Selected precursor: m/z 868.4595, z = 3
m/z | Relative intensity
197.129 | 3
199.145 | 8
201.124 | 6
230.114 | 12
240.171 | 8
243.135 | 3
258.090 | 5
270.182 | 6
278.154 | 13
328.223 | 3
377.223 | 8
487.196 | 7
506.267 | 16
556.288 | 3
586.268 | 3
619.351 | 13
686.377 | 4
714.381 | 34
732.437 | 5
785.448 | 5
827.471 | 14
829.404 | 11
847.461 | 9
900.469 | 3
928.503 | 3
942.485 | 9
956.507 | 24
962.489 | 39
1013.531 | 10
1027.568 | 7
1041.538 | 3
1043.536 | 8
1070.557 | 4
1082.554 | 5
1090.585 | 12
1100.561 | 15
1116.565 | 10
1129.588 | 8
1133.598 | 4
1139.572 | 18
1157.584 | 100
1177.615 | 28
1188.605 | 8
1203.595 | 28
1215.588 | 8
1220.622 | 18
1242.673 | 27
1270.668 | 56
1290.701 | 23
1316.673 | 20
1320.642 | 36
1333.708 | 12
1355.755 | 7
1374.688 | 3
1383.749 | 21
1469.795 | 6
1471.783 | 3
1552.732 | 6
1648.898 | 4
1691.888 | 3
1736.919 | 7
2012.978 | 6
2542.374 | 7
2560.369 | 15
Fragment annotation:
1157.584 b11
1270.668 b12
962.489 y8
714.381 b6
1203.595 y10-NH3
1242.673 a12
956.507 b8
1383.749 b13
1316.673 y11-NH3
1220.622 y10
1139.572 b11-H2O
506.267 y4
1100.561 b10
827.471 b7
278.154 y2
619.351 y5
1333.708 y11
1116.565 y9-NH3
1013.531 b9
847.461 y7
1129.588 a11
377.223 y3
1355.755 a13
201.124 b2
732.437 y6
1082.554 b10-H2O
1133.598 y9
243.135 internal EI
Sequence: SLLRDEIEGSGILSK(carb)DDIIEVMK
P(correct): 0.90
Next best: n/a
Modified residues: carbamylation on K15; Chemical formula: C111H191N29O40S; Calculated mass: 2602.3524 Da; Precursor mass error: +1.6 ppm; Backbone bonds with an ion: 17 of 22; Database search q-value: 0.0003; Measured neutral mass: 2602.357 Da

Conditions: Origin (species): Enterobacter cloacae. Experimental condition: strain: ATCC 23355; material: cell lysate; extract: streptavidin enrichment of click-labelled proteins. Proteolysis was carried out with trypsin. Data acquired on Q Exactive Plus. The peak lists were processed by MaxQuant, which moves fragments of known charge to their 1+ m/z.